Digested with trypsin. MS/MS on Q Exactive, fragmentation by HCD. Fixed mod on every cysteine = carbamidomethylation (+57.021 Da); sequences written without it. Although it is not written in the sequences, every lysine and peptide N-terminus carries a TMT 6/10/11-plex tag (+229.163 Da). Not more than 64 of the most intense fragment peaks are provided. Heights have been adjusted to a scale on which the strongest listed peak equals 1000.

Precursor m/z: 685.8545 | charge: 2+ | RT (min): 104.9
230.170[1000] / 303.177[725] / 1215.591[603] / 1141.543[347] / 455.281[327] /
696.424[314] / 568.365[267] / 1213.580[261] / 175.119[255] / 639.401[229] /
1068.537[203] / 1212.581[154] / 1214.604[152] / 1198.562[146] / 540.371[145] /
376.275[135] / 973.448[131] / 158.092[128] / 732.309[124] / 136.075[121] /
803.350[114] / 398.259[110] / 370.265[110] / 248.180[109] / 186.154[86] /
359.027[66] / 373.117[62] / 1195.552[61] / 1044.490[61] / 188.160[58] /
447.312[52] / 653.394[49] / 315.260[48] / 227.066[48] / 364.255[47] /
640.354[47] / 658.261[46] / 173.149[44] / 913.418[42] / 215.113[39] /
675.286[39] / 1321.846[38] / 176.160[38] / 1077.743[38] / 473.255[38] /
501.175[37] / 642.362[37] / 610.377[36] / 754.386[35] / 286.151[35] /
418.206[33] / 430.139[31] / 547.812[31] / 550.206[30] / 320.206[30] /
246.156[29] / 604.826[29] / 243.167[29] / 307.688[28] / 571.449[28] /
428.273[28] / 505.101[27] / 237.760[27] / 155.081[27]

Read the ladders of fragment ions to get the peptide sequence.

From precursor m/z 685.8545 and charge 2+, the neutral mass comes to 1369.694 Da.

Take water plus a proton (19.018) as the start and read the y series from the C-terminus:
y1 175.119: +156.101 = R
y? 303.177: +128.058 = a gap (could be Q, or A + G, in either order)
y? 418.206: +115.029 = D
y? 675.286: +257.080 = a gap (could be C(+57.02) + P, in either order)
y? 732.309: +57.023 = G
y? 803.350: +71.041 = A
y? 973.448: +170.098 = a gap (could be A + V, or G + L/I, in either order)
y? 1044.490: +71.042 = A
MH+ exceeds the last y ion by 326.21, corresponding to P with the terminal +229.16

b ions read from the N-terminal end; the starting point is a proton (1.007):
b2 398.259: +397.252 = a gap (could be A + P, after taking off the terminal +229.16, in either order)
b3 455.281: +57.022 = G
b4 568.365: +113.084 = L/I
b5 639.401: +71.036 = A
b6 696.424: +57.023 = G
b? 1068.537: +372.113 = an unread stretch
Whole peptide (MH+, less water) minus the last b ion: 284.15 = a gap (could be Q + R, in either order)

That gives PAGLAG[gap 257.080]D[gap 128.058]R; these steps do not settle the rest. L is written for L/I.

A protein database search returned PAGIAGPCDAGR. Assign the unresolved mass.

PC[Carbamidomethyl] accounts for the 257.080 gap (calc. 257.083).
AG accounts for the 128.058 gap (calc. 128.059).
Total: 1369.698 Da calculated, 1369.694 Da from the precursor.

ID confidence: 99%
Ions assigned:
mz,ion
230.170,tag ion
303.177,y3
455.281,b3
696.424,b6
568.365,b4
175.119,y1
639.401,b5
1068.537,b9
540.371,a4
973.448,y10
158.092,y1-NH3
732.309,y7
803.350,y8
398.259,b2
370.265,a2
373.117,internal PCD
1044.490,y11
658.261,y6-NH3
215.113,y2-NH3
675.286,y6
501.175,internal PCDAG
286.151,y3-NH3
418.206,y4
430.139,internal GPCD
155.081,internal GP